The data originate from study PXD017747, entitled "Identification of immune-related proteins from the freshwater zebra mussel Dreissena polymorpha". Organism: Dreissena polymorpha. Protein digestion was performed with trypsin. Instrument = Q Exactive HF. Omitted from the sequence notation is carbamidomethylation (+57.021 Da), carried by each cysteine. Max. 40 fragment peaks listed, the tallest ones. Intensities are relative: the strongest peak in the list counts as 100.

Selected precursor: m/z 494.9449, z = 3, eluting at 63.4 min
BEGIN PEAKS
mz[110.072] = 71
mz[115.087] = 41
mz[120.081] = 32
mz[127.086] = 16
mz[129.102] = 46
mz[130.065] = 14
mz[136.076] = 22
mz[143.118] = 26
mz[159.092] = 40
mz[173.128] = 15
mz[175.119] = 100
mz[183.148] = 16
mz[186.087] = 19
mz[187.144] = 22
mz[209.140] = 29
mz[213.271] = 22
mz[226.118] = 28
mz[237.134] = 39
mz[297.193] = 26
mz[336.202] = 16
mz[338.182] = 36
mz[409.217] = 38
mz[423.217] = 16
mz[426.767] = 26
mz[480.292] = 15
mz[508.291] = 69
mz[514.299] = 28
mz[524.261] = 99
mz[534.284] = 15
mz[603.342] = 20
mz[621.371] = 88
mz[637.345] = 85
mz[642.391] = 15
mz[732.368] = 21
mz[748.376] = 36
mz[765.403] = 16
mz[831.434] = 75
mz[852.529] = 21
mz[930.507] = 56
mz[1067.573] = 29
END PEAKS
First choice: ATVHVLPQLWYR
Confidence: very high
Alternatives: none close
PTMs: none | Theoretical neutral mass: 1481.8143 Da | Intensity explained: 58% | Bond coverage: 8 of 11 | Order not shown by the fragments: A1-H4
Peaks accounted for:
175.119 → y1+
524.261 → y3+
621.371 → b6+
637.345 → y4+
110.072 → imm(H)
508.291 → b5+
159.092 → imm(W)
237.134 → int. VH
409.217 → b4+
748.376 → y5-NH3+
338.182 → y2+
209.140 → int. VH-CO
226.118 → int. PQ
136.076 → imm(Y)
423.217 → y6-NH3++
336.202 → int. VHV
765.403 → y5+
480.292 → b9++